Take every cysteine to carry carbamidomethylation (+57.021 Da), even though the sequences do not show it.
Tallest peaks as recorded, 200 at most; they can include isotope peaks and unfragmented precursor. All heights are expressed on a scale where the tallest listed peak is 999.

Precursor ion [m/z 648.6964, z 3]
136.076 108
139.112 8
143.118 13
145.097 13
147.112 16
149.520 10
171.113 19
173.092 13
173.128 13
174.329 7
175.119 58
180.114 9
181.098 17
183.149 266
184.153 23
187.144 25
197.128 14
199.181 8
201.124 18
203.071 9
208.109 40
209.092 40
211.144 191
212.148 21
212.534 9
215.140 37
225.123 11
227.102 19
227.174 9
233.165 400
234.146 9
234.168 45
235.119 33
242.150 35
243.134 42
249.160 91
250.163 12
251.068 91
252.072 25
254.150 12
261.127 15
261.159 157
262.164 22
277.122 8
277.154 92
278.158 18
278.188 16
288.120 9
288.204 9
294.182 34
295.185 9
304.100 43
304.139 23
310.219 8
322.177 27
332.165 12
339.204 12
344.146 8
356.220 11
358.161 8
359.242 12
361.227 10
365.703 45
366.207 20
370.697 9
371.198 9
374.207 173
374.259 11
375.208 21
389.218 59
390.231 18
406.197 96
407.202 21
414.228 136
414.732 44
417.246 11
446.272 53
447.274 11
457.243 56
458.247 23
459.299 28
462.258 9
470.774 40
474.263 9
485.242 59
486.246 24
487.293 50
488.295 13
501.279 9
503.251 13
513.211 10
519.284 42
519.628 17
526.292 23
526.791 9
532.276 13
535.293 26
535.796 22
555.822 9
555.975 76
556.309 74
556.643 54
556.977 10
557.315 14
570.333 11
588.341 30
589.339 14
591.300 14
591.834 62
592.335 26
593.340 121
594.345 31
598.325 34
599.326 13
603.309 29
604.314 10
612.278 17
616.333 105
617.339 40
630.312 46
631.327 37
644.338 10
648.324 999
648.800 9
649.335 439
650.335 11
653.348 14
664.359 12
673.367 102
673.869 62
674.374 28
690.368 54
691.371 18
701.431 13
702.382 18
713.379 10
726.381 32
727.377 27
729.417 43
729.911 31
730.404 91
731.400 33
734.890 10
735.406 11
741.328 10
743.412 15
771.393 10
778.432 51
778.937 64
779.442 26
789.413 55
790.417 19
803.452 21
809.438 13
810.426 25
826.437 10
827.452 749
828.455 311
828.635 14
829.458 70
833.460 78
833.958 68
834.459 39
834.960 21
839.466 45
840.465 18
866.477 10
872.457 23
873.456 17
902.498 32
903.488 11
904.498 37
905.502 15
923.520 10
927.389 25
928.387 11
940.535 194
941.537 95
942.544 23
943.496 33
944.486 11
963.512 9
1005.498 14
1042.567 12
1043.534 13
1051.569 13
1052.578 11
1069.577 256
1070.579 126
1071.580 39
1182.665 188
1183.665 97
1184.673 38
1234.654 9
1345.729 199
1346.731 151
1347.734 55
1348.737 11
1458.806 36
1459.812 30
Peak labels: Y immonium = 136.076; y_1 = 175.119; internal-PI-CO = 183.149; internal-PI-CO 13C = 184.153; internal-PI = 211.144; internal-PI 13C = 212.148; internal-LE-CO = 215.140; internal-LE-H2O = 225.123; a_2 = 233.165; a_2 13C = 234.168; internal-PH = 235.119; internal-LQ = 242.150; internal-LE = 243.134; internal-IY-CO = 249.160; internal-IY-CO 13C = 250.163; b_2 = 261.159; b_2 13C = 262.164; internal-IY = 277.154; internal-IY 13C = 278.158; y_2 = 288.204; internal-LQP = 339.204; internal-LEL = 356.220; y_3 = 359.242; a_3 = 361.227; y_6 2+ = 365.703; y_6 2+ 13C = 366.207; internal-PIY = 374.207; internal-PIY 13C = 375.208; b_3 = 389.218; internal-YLE = 406.197; internal-YLE 13C = 407.202; y_7 2+ = 414.228; y_7 2+ 13C = 414.732; y_4 = 446.272; y_4 13C = 447.274; y_8-NH3 2+ = 462.258; y_8 2+ = 470.774; internal-PIYL = 487.293; internal-PIYL 13C = 488.295; internal-IYLE = 519.284; y_9-H2O 2+ = 526.292; y_9-H2O 2+ 13C = 526.791; y_9 2+ = 535.293; y_9 2+ 13C = 535.796; y_10 2+ = 591.834; y_10 2+ 13C = 592.335; y_5 = 593.340; y_5 13C = 594.345; internal-PIYLE = 616.333; internal-PIYLE 13C = 617.339; y_11-H2O 2+ = 664.359; y_11 2+ = 673.367; y_11 2+ 13C = 673.869; y_11 2+ 13C2 = 674.374; y_6-NH3 = 713.379; internal-PIYLEL = 729.417; y_6 = 730.404; y_13 2+ = 778.432; y_13 2+ 13C = 778.937; y_13 2+ 13C2 = 779.442; y_7-H2O = 809.438; y_7-NH3 = 810.426; y_7 = 827.452; y_7 13C = 828.455; y_7 13C2 = 829.458; y_14-H2O 2+ = 833.460; y_14-H2O 2+ 13C = 833.958; y_14-H2O 2+ 13C2 = 834.459; y_14-H2O 2+ 13C3 = 834.960; y_8 = 940.535; y_8 13C = 941.537; y_8 13C2 = 942.544; y_9-H2O = 1051.569; y_9-H2O 13C = 1052.578; y_9 = 1069.577; y_9 13C = 1070.579; y_9 13C2 = 1071.580; y_10 = 1182.665; y_10 13C = 1183.665; y_10 13C2 = 1184.673; y_11 = 1345.729; y_11 13C = 1346.731; y_11 13C2 = 1347.734; y_11 13C3 = 1348.737; y_12 = 1458.806; y_12 13C = 1459.812
Likeliest peptide: FLQPIYLELPHFSALR - confident
Mods: none
Elemental formula: C95H142N22O22
Calculated monoisotopic mass: 1943.0669 Da
Precursor error: +0.2 ppm
Share of listed intensity explained: 63%
Cleavages seen: 14 of 15
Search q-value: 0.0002
Measured neutral mass: 1943.067 Da
Order not shown by the fragments: F1-L2

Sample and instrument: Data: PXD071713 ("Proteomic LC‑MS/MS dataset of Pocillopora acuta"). The sample originates from Pocillopora acuta. Experimental condition: material: whole larvae (pool of 10); time: planula larva. The proteins underwent trypsin digestion. Instrument = Q Exactive HF; fragmentation = HCD.